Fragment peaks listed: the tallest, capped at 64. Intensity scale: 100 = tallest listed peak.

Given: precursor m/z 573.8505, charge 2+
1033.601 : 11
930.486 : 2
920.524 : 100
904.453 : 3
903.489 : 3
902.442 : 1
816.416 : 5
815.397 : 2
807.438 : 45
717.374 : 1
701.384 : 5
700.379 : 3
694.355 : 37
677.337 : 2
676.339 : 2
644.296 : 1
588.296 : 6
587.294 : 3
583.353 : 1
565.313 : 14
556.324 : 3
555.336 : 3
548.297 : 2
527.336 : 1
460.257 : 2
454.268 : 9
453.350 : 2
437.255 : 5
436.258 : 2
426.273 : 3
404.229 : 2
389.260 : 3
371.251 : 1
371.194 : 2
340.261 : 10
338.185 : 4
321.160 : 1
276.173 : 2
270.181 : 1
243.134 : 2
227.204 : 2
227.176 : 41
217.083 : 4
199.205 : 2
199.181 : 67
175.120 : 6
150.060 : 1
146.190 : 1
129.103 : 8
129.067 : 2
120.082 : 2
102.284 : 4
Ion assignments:
175.120 → y1+ +R
338.185 → y2+ +Y
437.255 → y3+ +V
565.313 → y4+ +Q
694.355 → y5+ +E
807.438 → y6+ +L
404.229 → y6++
920.524 → y7+ +L
1033.601 → y8+ +I
227.176 → b2+ +II
340.261 → b3+ +L
453.350 → b4+ +L
321.160 → y2-NH3+
676.339 → y5-H2O+
677.337 → y5-NH3+
903.489 → y7-NH3+
199.181 → a2+
243.134 → int. LE
371.194 → int. LEQ
Possible peptides:
1. IILLEQVYR | high
PTMs: none; Elemental formula: C54H91N13O14; Theoretical neutral mass: 1145.6808 Da; Protein: Ribosomal RNA large subunit methyltransferase H (rlmH, A0A1M6D9F6); Position in protein: 139-147; Order not fixed by the main ion series: none

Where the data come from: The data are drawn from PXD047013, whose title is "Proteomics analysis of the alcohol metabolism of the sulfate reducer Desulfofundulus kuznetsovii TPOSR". In terms of species, the sample is from Desulfofundulus sp. TPOSR. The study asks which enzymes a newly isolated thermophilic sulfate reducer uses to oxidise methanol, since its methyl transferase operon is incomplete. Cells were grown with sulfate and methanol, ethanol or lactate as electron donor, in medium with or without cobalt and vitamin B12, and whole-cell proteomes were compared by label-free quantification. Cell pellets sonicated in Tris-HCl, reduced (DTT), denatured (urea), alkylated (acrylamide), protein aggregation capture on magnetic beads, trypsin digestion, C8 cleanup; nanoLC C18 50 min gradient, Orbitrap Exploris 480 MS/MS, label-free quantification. The sample: strain: TPOSR (DSM 110707); genome: GCF_011393055.1; material: cells; treatment: lactate (20 mM) as electron donor; time: mid-exponential phase. Proteolysis was carried out with trypsin. Measured on Orbitrap Exploris 480 (HCD).